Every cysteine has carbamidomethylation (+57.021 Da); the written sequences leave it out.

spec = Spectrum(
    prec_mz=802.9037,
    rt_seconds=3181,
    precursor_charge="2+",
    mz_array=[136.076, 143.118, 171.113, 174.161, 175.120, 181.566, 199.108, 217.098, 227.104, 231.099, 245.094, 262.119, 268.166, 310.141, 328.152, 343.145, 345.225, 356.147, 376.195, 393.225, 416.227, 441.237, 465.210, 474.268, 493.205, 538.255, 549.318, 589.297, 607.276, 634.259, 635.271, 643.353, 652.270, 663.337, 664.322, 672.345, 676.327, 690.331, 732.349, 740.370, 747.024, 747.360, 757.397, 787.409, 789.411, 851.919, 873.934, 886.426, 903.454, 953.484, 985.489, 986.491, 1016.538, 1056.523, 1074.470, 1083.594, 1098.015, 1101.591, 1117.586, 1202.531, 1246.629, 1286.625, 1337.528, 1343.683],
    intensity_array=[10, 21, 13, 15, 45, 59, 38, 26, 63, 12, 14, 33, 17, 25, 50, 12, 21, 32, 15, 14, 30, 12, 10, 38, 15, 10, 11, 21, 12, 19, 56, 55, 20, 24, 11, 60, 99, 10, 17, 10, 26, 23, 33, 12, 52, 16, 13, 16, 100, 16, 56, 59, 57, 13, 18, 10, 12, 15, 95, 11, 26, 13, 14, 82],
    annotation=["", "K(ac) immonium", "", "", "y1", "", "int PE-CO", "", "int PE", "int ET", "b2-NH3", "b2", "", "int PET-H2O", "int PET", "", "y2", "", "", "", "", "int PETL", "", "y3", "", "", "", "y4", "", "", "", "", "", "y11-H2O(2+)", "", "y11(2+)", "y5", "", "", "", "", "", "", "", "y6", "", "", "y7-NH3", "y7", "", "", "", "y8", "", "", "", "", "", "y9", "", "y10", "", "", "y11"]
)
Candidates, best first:
1. FNPETLNLSDEK(+42.01)R	99%
Modified residues: acetylation on K12 | Chemical formula: C69H109N19O25 | Share of listed intensity explained: 54% | Bonds covered: 11 of 12 | From protein: Protein MON2 (MON2, P48563) | Precursor neutral mass: 1603.793 Da | Residues whose order the peaks leave open: F1-N2

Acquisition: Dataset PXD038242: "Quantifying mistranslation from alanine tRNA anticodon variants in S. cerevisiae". The sample was taken from Saccharomyces cerevisiae. Sample conditions: material: cells; medium: medium lacking leucine and uracil. The proteins were cleaved with trypsin. Precursors were fragmented using HCD; instrument: Orbitrap Eclipse.